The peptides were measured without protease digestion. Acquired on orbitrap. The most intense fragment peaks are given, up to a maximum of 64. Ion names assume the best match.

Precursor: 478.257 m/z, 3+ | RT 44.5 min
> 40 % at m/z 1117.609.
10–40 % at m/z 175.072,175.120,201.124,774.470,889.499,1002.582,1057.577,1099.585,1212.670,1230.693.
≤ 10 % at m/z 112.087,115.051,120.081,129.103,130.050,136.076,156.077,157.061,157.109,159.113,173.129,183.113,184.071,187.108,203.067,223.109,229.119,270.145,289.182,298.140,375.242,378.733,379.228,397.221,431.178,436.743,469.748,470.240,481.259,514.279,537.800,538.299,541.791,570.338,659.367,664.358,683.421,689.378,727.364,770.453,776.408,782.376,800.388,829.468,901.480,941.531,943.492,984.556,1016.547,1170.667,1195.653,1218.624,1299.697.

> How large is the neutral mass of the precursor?
1431.749 Da, i.e. (m/z − 1.00728) × 3.

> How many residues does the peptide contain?
Number of residues: 12.

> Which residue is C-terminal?
Arginine (R).

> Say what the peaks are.
y1 +R at 175.120, y6 at 774.470, y7 +D at 889.499, y8 +I at 1002.582, y9 +D at 1117.609, y10 +I at 1230.693, y11++ +S at 659.367, b2 +DS at 203.067, b4 +ID at 431.178, y1-H2O at 157.109, y6-H2O++ at 378.733, y6-NH3++ at 379.228, y7-NH3++ at 436.743, b3-H2O at 298.140, a2 at 175.072, int(SI-CO) at 173.129, int(SI-H2O) at 183.113, int(SI) at 201.124, int(ID) at 229.119, immonium R-NH3 at 112.087

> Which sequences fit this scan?
DSIDIDISSRRR [0.99]